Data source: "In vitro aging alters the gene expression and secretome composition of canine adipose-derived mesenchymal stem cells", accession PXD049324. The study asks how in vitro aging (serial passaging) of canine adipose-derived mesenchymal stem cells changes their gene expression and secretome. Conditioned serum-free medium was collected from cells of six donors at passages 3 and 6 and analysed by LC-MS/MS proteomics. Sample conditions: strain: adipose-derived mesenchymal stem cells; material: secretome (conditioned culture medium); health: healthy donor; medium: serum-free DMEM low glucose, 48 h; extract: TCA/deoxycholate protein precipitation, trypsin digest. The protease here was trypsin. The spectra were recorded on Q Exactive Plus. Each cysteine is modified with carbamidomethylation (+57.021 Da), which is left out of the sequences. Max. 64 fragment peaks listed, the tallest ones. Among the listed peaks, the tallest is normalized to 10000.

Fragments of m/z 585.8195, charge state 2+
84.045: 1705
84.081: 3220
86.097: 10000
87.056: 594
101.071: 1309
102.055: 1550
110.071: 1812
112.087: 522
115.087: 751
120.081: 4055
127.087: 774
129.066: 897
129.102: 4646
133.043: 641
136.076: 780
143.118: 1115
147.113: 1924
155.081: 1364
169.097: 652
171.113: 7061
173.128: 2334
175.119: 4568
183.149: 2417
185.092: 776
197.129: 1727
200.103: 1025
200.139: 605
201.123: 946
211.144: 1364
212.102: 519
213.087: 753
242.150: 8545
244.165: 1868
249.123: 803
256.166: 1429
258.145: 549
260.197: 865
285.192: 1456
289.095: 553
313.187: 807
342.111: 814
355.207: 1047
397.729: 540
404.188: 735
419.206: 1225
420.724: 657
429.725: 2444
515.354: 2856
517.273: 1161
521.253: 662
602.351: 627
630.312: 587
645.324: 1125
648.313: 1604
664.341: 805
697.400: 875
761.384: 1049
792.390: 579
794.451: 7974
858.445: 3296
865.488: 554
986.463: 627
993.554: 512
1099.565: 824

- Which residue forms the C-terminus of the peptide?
  R, arginine.

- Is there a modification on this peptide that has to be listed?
  Yes, this peptide carries oxidation on M10.

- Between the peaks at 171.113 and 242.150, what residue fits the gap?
  The two peaks differ by 71.037; this matches alanine (A), residue mass 71.037.

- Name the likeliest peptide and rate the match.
  LGAAPLTQPM(+15.99)R (0.99)

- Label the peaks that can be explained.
  y1 (175.119), y3 (419.206), y5 (648.313), y7 (858.445), y7(2+) (429.725), b2 (171.113), b3 (242.150), b4 (313.187), y3-CH4SO (355.207), y6-CH4SO (697.400), y7-CH4SO (794.451), y7-CH4SO(2+) (397.729), y7-H2O(2+) (420.724), y8-CH4SO (865.488), a2 (143.118), a4 (285.192), int GAA (200.103), Q-NH3 immonium (84.045), L/I immonium (86.097), Q immonium (101.071), R-NH3 immonium (112.087)

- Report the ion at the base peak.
  That peak, m/z 86.097, is L/I immonium: the immonium ion of leucine or isoleucine.

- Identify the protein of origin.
  Collagen alpha-1(XVI) chain (COL16A1, A0A8C0PWM2), residues 79 to 89.

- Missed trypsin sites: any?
  Missed cleavages: none.